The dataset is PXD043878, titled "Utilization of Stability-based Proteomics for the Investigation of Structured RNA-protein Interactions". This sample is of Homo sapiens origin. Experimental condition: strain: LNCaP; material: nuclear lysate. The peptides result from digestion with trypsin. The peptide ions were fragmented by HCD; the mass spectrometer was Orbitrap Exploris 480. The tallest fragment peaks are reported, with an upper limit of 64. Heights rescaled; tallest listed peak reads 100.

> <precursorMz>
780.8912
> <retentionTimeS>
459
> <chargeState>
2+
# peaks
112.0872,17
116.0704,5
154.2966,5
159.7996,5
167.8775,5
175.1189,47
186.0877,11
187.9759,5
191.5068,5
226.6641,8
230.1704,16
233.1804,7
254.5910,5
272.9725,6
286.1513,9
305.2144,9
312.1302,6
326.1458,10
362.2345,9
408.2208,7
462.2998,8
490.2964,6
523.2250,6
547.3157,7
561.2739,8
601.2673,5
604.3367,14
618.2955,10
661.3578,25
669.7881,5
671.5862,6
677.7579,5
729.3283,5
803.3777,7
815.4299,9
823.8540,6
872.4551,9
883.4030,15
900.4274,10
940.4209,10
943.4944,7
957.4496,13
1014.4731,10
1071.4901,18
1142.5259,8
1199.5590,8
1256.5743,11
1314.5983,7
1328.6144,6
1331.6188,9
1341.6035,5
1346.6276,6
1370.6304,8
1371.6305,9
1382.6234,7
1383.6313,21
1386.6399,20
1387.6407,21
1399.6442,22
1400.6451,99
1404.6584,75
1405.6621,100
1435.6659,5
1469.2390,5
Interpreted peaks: [(175.1189, "y1"), (561.2739, "y6"), (618.2955, "y7"), (803.3777, "y10"), (900.4274, "y11"), (957.4496, "y12"), (1014.4731, "y13"), (1071.4901, "y14"), (1142.5259, "y15"), (1199.5590, "y16"), (362.2345, "b1"), (490.2964, "b3"), (547.3157, "b4"), (604.3367, "b5"), (661.3578, "b6"), (815.4299, "b8"), (872.4551, "b9"), (943.4944, "b10"), (286.1513, "y2-NH3"), (601.2673, "y7-NH3"), (729.3283, "y9-NH3"), (883.4030, "y11-NH3"), (940.4209, "y12-NH3"), (462.2998, "a3"), (186.0877, "GAG internal"), (112.0872, "R-NH3 immonium"), (305.2144, "tag ion")]
Best match: (+304.21)-GGAGGGPGGAGGGSGQR
Probability correct: 99%
Also possible: none found
Theoretical neutral mass: 1559.7725 Da
Mass error: -3.0 ppm
Backbone bonds with an ion: 12 of 16
Taxon: Homo sapiens